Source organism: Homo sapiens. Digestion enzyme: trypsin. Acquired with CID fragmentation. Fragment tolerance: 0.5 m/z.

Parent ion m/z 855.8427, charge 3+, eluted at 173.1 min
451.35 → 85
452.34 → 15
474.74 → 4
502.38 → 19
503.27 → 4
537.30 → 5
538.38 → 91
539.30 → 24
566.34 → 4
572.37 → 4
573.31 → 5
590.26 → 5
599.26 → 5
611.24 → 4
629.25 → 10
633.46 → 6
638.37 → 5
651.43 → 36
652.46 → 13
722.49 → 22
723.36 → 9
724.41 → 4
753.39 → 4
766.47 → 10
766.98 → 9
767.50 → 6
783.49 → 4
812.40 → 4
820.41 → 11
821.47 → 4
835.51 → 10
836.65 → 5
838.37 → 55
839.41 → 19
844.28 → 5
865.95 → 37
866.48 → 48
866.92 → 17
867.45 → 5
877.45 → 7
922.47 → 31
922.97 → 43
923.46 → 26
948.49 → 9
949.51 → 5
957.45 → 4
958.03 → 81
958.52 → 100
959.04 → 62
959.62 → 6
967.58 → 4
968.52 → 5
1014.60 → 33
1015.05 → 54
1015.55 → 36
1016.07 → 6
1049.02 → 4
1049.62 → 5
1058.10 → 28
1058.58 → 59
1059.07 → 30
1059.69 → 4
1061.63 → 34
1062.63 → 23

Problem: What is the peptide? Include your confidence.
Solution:
1. (tmtpro)-SSSPTIALPM(ox)LLQALALSK(tmtpro), probability 99%

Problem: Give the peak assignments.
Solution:
y1 451.35
y2 538.38
y3 651.43
y4 722.49
y5 835.51
b3 566.34
b6 877.45
b7 948.49
b8 1061.63
b12++ 766.47
b14++ 866.48
b15++ 922.97
b16++ 958.52
b17++ 1015.05
b18++ 1058.58
y3-H2O 633.46
y1 isotope 452.34
y2 isotope 539.30
y3 isotope 652.46
y4 isotope 723.36
y5 isotope 836.65
b7 isotope 949.51
b8 isotope 1062.63

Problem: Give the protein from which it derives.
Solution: Anaphase-promoting complex subunit 5 (ANAPC5, Q9UJX4), residues 594 to 612.